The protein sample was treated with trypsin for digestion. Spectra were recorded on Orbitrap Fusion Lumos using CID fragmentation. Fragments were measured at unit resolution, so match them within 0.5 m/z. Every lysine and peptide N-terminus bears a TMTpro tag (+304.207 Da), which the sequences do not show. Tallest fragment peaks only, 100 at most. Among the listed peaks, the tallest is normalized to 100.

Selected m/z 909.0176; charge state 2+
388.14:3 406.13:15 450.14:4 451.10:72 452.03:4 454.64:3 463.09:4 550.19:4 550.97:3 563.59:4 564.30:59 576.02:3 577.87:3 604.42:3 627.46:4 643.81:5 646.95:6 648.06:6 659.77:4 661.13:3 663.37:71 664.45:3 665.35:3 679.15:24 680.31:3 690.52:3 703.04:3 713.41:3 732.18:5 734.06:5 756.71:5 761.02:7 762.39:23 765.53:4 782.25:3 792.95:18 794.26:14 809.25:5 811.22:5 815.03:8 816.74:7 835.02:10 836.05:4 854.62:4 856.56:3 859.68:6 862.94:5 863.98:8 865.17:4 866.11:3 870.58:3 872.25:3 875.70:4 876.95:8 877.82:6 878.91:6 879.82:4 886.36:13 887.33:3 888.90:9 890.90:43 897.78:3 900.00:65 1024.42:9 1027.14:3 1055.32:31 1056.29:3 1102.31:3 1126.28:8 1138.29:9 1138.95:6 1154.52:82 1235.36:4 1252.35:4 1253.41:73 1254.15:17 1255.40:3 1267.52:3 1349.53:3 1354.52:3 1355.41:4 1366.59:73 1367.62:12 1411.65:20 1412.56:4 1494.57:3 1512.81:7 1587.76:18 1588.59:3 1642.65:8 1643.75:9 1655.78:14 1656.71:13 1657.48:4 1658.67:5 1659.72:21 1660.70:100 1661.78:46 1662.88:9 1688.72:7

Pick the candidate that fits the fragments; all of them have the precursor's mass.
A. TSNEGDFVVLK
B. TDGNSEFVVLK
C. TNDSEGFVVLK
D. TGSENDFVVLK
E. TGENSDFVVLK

Chosen: D (TGSENDFVVLK). Matched b and y ions stand at 12 for A, 12 for B, 10 for C, 18 for D and 14 for E.

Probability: 99%
Matched peaks: y1 (451.10), y2 (564.30), y3 (663.37), y4 (762.39), y6 (1024.42), y8 (1267.52), y10 (1411.65), b1 (406.13), b2 (463.09), b3 (550.19), b4 (679.15), b7 (1055.32), b8 (1154.52), b9 (1253.41), b10 (1366.59), b4-H2O (661.13), b10-NH3 (1349.53), precursor-H2O 2+ (900.00), y1 isotope (452.03), y3 isotope (664.45), b4 isotope (680.31), b7 isotope (1056.29), b10 isotope (1367.62), y10 isotope (1412.56)